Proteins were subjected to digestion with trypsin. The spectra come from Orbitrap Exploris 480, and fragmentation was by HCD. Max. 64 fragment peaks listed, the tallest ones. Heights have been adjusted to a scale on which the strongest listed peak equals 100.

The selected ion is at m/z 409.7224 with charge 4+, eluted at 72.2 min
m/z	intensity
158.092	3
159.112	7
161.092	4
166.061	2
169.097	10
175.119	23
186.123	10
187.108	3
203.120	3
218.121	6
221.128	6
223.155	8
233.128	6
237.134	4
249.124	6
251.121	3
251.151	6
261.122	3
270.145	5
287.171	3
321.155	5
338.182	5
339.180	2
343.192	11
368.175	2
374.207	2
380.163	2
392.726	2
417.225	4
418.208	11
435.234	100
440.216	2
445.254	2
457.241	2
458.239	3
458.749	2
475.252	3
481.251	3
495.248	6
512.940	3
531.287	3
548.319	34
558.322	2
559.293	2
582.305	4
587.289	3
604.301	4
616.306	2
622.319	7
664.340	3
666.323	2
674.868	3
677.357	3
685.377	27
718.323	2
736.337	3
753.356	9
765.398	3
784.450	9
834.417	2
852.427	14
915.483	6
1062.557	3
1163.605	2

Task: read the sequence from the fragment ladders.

The precursor has m/z 409.7224 and charge 4+, which gives a neutral mass of 1634.860 Da.

The y-ion series, read from the C-terminus, with a start of 19.018 (water plus a proton):
y1 175.119: +156.101 = R
y2 338.182: +163.063 = Y
y3 435.234: +97.052 = P
y4 548.319: +113.085 = L/I
y5 685.377: +137.058 = H
y6 784.450: +99.073 = V
y7 915.483: +131.033 = M
y8 1062.557: +147.074 = F
y9 1163.605: +101.048 = T
From the last y ion up to MH+: 472.26 = a gap, not read here

b series, read from the N-terminus, beginning at a proton (1.007):
b2 187.108: +186.101 = a gap that fits S + V (order open)
b(n) 852.427: +665.319 = a gap, not read here

Across the two ladders, b 187.108 to the complement of y 1163.605: 286.16 = a gap, not read here

These singly charged ions give only part of the sequence: (186.101 Da)(286.16 Da)TFMVHLPYR. Each L may be isoleucine.

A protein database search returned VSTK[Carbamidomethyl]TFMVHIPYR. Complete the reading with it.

186.101 Da is VS, whose residues add up to 186.100.
286.16 Da is TK[Carbamidomethyl], whose residues add up to 286.164.
The whole peptide comes to 1634.860 Da, against 1634.860 measured.

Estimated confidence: fairly high
Annotated peaks:
435.234	y3
548.319	y4
685.377	y5
175.119	y1
852.427	b7
418.208	y3-NH3
343.192	y5^2
169.097	b2-H2O
784.450	y6
223.155	internal HI-CO
159.112	a2
233.128	internal PY-CO
221.128	internal TF-CO
251.151	internal HI
249.124	internal TF
218.121	y3^2
915.483	y7
270.145	b3-H2O
321.155	y2-NH3
338.182	y2
417.225	y3-H2O
582.305	y9^2
237.134	internal VH
261.122	internal PY
187.108	b2
674.868	y10^2
512.940	y12^3
475.252	internal STK[Carbamidomethyl]T
287.171	internal TK[Carbamidomethyl]
531.287	y4-NH3
158.092	y1-NH3
1062.557	y8
834.417	b7-H2O
380.163	internal TFM
1163.605	y9
392.726	y6^2
374.207	internal IPY
368.175	internal MVH